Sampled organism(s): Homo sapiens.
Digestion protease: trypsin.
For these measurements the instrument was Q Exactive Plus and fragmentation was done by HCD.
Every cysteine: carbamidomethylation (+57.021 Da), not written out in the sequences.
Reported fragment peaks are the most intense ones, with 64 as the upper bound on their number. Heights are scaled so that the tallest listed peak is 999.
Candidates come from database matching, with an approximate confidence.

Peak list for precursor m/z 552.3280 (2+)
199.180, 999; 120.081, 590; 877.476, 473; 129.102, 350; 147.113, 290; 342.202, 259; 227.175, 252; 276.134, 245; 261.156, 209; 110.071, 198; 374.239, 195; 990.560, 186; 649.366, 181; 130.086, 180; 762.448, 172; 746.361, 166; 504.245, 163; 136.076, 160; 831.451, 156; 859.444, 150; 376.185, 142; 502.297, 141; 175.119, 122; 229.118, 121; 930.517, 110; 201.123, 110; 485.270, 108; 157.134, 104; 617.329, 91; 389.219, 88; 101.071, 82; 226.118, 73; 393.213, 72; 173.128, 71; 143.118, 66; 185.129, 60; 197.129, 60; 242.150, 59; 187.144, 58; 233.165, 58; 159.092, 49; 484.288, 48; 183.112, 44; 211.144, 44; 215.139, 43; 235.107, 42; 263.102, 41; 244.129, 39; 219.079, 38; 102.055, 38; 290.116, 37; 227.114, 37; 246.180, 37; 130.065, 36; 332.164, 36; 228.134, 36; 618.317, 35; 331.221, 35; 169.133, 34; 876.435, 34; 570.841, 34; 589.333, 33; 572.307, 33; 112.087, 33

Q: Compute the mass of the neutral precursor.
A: Applying (m/z − 1.00728) × 2 yields 1102.641 Da.

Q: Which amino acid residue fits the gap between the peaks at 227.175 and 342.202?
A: The separation is 115.027, consistent with aspartate (D) at residue mass 115.027.

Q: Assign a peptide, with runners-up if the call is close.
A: ILDLFQLNK
Posterior probability: 99%

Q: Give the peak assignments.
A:
199.18,a2
120.08,F immonium
877.48,y7
129.10,y1-H2O
147.11,y1
342.20,b3
227.18,b2
276.13,int. FQ
261.16,y2
374.24,y3
990.56,y8
649.37,y5
130.09,y1-NH3
762.45,y6
504.25,int. DLFQ
376.19,int. DLF
502.30,y4
229.12,int. LD
201.12,int. LD-CO
485.27,y4-NH3
389.22,int. LFQ
101.07,Q immonium
242.15,int. QL
484.29,y4-H2O
244.13,y2-NH3
228.13,int. LN

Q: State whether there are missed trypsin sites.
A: No, none.

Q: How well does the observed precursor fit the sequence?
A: We calculate m/z 552.3266, so the error is +2.5 ppm.

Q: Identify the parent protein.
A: Lysine-specific demethylase 5B (KDM5B, Q9UGL1), residues 127 to 135.